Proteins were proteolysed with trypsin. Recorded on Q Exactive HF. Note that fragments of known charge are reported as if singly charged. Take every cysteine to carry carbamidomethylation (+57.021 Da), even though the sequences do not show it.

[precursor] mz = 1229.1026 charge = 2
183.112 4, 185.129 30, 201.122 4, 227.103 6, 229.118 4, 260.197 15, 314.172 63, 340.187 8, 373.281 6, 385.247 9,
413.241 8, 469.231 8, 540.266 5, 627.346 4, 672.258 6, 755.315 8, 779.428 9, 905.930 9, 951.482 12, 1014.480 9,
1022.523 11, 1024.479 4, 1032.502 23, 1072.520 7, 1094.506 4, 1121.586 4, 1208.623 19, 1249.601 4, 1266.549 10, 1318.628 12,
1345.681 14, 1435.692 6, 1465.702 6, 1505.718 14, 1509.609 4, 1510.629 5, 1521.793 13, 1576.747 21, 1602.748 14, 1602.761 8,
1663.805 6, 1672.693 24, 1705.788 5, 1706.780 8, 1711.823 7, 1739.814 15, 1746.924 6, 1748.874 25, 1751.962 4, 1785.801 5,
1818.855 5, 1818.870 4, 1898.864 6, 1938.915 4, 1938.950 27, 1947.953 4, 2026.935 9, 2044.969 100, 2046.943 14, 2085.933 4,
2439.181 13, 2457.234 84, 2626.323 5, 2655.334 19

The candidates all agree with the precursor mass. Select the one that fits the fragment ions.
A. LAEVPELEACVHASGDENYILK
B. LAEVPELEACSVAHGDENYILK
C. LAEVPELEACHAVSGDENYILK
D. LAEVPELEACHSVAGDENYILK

Answer: D
Counting the matched b and y ions gives 14 for A, 14 for B, 16 for C and 19 for D.

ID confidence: 99%
Annotated peaks: 185.129 [b2], 201.122 [internal EV-CO], 227.103 [internal PE], 229.118 [internal EV], 260.197 [y2], 314.172 [b3], 340.187 [internal PEL], 373.281 [y3], 385.247 [a4], 413.241 [b4], 469.231 [internal PELE], 540.266 [internal PELEA], 779.428 [y6], 951.482 [y8], 1014.480 [y18-NH3++], 1022.523 [y9], 1072.520 [y19++], 1121.586 [y10], 1208.623 [y11], 1249.601 [b11], 1345.681 [y12], 1435.692 [b13], 1505.718 [y13], 1576.747 [y14], 1705.788 [y15], 1706.780 [y15 M+1], 1818.870 [y16], 2044.969 [y18]